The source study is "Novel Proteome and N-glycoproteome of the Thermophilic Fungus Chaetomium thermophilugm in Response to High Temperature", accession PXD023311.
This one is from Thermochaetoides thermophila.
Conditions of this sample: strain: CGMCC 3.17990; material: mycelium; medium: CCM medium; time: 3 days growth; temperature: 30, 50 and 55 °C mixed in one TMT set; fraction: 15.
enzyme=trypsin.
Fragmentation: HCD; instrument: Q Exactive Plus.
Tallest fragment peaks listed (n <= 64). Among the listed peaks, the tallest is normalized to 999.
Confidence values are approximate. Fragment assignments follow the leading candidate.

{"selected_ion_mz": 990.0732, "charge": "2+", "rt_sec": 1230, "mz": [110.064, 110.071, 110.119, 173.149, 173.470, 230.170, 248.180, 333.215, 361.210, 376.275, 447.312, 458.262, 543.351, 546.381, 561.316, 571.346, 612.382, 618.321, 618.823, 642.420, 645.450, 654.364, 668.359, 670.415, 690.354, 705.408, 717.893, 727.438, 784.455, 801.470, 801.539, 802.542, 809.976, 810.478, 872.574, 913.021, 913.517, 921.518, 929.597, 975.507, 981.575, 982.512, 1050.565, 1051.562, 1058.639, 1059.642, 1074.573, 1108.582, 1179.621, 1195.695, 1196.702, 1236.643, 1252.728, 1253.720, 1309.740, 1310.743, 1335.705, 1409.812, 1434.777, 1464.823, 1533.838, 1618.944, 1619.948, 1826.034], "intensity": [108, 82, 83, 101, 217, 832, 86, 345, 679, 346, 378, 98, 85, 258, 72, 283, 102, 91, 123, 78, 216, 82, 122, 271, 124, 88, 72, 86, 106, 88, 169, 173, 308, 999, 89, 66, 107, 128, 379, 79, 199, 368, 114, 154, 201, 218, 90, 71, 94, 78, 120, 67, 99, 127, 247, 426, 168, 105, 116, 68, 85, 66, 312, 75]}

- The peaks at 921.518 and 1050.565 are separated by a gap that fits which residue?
  For a gap of 129.047, the match is glutamate (E), with residue mass 129.043.

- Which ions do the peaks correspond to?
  [(376.28, "y1"), (447.31, "y2"), (546.38, "y3"), (645.45, "y4"), (801.54, "y6"), (872.57, "y7"), (929.60, "y8"), (1058.64, "y9"), (1195.70, "y10"), (1252.73, "y11"), (1309.74, "y12"), (1618.94, "y15"), (809.98, "y15(2+)"), (361.21, "b1"), (458.26, "b2"), (571.35, "b3"), (670.42, "b4"), (727.44, "b5"), (784.46, "b6"), (921.52, "b7"), (1050.57, "b8"), (618.32, "b11(2+)"), (801.47, "y15-17(2+)"), (333.22, "a1"), (543.35, "a3"), (642.42, "a4"), (561.32, "internal PLVGGH"), (110.07, "imm H"), (230.17, "cleaved tag"), (618.82, "b11(2+) 13C"), (802.54, "y6 13C"), (1059.64, "y9 13C")]

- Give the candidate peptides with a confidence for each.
  (+229.16)-MPLVGGHEGAGVVVAK(+229.16)
Chance of being right: 0.99
Other candidates: none close

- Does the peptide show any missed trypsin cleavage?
  There are none.

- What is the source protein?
  alcohol dehydrogenase (CTHT_0004620, G0RXX4, Chaetomium thermophilum), residues 64 to 79.

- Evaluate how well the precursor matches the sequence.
  Taking 990.0793 as the calculated m/z, the error equals -6.1 ppm.

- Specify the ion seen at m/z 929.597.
  m/z 929.597 is labelled y8, which refers to the last 8 residues (GAGVVVAK), charge 1+.